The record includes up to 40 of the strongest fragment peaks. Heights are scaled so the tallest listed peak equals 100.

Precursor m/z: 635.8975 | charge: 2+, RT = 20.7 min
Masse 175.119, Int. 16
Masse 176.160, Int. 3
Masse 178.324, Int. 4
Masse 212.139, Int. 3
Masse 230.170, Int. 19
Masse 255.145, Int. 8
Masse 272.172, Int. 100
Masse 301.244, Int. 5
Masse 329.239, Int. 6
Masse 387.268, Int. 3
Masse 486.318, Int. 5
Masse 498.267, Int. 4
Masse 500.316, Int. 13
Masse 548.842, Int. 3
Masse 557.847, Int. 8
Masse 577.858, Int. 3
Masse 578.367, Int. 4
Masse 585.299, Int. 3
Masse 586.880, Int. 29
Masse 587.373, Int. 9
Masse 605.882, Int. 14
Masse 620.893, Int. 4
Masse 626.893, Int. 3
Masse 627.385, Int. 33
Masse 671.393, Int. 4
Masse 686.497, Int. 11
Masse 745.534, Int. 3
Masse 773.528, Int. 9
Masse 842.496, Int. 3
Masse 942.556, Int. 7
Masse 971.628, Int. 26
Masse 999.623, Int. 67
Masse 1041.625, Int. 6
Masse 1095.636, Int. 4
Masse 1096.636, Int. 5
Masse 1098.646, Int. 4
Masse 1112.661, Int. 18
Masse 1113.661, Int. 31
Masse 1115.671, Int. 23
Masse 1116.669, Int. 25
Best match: [+229.1629]-VK[+229.1629]SPEPR, 95%
Molecular formula: C51[13C]8H101N13[15N]2O15 | Theoretical neutral mass: 1269.7811 Da | Share of listed intensity explained: 62% | Bonds covered: 5 of 6 | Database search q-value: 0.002 | Species: Mus musculus | Stretches of unproven order: P4-E5
Matched peaks:
y2: 272.172
b5: 999.623
p-17^2+: 627.385
a5: 971.628
intact tag: 230.170
y1: 175.119
b5^2+: 500.316
b2: 686.497
b3: 773.528
y2-17: 255.145
y6: 942.556
b1: 329.239
a1: 301.244
y4: 498.267
int. K[+229.1629]SPE: 671.393
a3: 745.534
y5: 585.299
b6^2+: 548.842
p-18^2+: 626.893

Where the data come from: Taxon: Mus musculus. The sample: strain: C57BL/6J; material: quadriceps muscle; extract: TiO2 phosphopeptide enrichment (acetyl-lysine flow-through); sex: male; mixed groups: young, aged, aged + Corylin, pooled reference. Enzyme: trypsin. Instrument = Orbitrap Fusion Lumos.